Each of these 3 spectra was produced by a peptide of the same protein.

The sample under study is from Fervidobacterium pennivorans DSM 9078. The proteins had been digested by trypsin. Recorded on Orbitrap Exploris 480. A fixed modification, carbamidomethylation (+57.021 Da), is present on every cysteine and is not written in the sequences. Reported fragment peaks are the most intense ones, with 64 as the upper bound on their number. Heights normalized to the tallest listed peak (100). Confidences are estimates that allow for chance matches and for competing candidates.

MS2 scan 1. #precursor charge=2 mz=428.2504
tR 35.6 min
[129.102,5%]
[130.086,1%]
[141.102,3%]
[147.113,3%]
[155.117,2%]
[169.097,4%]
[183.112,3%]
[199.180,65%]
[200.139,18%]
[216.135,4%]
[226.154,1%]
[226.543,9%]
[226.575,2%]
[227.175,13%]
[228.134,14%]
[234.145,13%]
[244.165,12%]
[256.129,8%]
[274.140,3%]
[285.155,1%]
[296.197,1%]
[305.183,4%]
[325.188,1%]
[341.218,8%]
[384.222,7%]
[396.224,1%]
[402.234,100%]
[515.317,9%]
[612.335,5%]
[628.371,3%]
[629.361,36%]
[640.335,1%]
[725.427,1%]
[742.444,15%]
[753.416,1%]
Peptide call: NIGVIDPK (very high)
Peak identities:
129.102	y(1)-18
130.086	y(1)-17
147.113	y(1)
200.139	a(2)
226.154	y(2)-18
228.134	b(2)
244.165	y(2)
285.155	b(3)
384.222	b(4)
612.335	b(6)
628.371	y(6)
Likely interfering peptide: IINIPASK (2+, m/z 428.27): b(2) 227.175, y(2) 234.145, y(3) 305.183, b(3) 341.218, y(4) 402.234, y(5) 515.317, y(6) 629.361, y(7) 742.444

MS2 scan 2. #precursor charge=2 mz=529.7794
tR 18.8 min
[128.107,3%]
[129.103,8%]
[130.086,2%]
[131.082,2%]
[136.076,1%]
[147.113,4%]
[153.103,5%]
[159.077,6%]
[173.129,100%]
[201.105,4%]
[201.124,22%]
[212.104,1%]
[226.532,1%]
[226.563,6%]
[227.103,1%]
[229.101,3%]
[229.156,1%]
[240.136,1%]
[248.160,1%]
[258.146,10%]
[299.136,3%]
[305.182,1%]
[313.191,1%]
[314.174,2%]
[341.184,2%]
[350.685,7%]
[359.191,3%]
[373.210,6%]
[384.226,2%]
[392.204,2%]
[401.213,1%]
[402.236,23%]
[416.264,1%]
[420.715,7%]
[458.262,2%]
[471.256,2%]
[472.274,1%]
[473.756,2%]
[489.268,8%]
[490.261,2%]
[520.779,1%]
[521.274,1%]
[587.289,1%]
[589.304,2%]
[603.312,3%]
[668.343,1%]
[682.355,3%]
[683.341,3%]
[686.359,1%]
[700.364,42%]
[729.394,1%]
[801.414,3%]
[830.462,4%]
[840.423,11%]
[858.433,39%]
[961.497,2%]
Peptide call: SIGTPNSPGTK (very high)
Peak identities:
129.103	y(1)-18
130.086	y(1)-17
131.082	internal GT-28
147.113	y(1)
159.077	internal GT
173.129	a(2)
201.124	b(2)
212.104	internal PN
240.136	b(3)-18
248.160	y(2)
258.146	b(3)
299.136	internal PNS
305.182	y(3)
341.184	b(4)-18
350.685	y(7)^2
359.191	b(4)
384.226	y(4)-18
392.204	y(8)-18^2
401.213	y(8)^2
402.236	y(4)
420.715	y(9)-18^2
471.256	y(5)-18
489.268	y(5)
520.779	p-18^2
603.312	y(6)
682.355	y(7)-18
683.341	y(7)-17
700.364	y(7)
801.414	y(8)
840.423	y(9)-18
858.433	y(9)

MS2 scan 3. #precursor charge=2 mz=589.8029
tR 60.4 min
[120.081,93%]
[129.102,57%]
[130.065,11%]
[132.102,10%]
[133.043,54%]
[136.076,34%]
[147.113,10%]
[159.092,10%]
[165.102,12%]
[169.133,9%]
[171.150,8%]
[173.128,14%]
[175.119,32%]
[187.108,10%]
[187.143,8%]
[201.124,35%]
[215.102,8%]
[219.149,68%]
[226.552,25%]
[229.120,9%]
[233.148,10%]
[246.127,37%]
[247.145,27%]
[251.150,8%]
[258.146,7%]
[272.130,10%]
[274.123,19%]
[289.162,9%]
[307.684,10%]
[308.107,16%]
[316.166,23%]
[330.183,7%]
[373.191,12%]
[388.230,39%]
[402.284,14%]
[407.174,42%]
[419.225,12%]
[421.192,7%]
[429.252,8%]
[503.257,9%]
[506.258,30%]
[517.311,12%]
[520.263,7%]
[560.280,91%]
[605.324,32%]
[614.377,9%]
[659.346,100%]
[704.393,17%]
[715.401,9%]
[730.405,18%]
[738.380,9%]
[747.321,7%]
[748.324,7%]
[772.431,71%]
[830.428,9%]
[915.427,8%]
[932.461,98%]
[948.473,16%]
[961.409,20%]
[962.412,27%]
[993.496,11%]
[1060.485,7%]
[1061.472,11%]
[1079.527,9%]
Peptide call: VFCLVGDVNR (very high)
Peak identities:
120.081	imm. F
133.043	imm. C(cam)
175.119	y(1)
187.108	internal DV-28
215.102	internal DV
219.149	a(2)
246.127	internal CL-28
247.145	b(2)
272.130	y(5)-17^2
274.123	internal CL
289.162	y(2)
308.107	internal FC
373.191	internal CLV
388.230	y(3)
407.174	b(3)
421.192	internal FCL
503.257	y(4)
520.263	b(4)
560.280	y(5)
659.346	y(6)
772.431	y(7)
915.427	y(8)-17
932.461	y(8)
1079.527	y(9)

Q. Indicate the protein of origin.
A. NADH:ubiquinone oxidoreductase, NADH-binding (51 kD) subunit (Ferpe_1116, H9UCH4).

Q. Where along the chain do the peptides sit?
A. NIGVIDPK (113-120), SIGTPNSPGTK (332-342), VFCLVGDVNR (343-352).

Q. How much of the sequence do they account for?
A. Of 537 residues, they cover 29 (5%).